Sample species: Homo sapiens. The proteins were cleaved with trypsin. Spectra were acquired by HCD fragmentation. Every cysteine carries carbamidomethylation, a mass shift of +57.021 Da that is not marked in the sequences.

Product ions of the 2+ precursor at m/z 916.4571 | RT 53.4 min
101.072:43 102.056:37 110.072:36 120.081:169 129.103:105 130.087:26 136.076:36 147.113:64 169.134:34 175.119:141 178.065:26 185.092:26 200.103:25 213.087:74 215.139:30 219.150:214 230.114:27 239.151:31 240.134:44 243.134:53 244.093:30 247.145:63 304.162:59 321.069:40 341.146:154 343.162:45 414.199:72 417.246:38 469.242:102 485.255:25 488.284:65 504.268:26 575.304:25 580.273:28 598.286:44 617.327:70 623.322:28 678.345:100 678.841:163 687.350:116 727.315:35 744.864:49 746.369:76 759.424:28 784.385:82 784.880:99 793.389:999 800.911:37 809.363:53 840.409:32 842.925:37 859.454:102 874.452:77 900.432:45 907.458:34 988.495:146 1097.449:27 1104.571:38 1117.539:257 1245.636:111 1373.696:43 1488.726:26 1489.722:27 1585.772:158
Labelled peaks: y1 +R at 175.119, y2 +E at 304.162, y3 +I at 417.246, y4 +A at 488.284, y5 +E at 617.327, y6 +E at 746.369, y7 +L at 859.454, y8 +E at 988.495, y9 +E at 1117.539, y10 +K at 1245.636, y10²⁺ at 623.322, y11 +Q at 1373.696, y11²⁺ at 687.350, y12 +D at 1488.726, y12²⁺ at 744.864, y13 +P at 1585.772, y13²⁺ at 793.389, y14²⁺ +V at 842.925, b2 +FV at 247.145, y11-H2O²⁺ at 678.345, y11-NH3²⁺ at 678.841, y13-H2O²⁺ at 784.385, y13-NH3²⁺ at 784.880, b7-NH3²⁺ at 414.199, a2 at 219.150, parent-H2O²⁺ at 907.458, int. PD-CO at 185.092, int. PD at 213.087, int. EL-CO at 215.139, int. EL at 243.134, int. DQ at 244.093, int. PDQ at 341.146, int. PDQK at 469.242, int. PDQKE at 598.286, imm. Q at 101.072, imm. E at 102.056, imm. F at 120.081, y12 iso1 at 1489.722
Sequence: FVPDQKEELEEAIER, probability 99%
Monoisotopic mass: 1830.9000 Da | Error: -0.2 ppm | Cleavages seen: 14 of 14 | Protein: Band 4.1-like protein 4A (EPB41L4A, Q9HCS5) | Organism: Homo sapiens | Residues the ladder does not order: none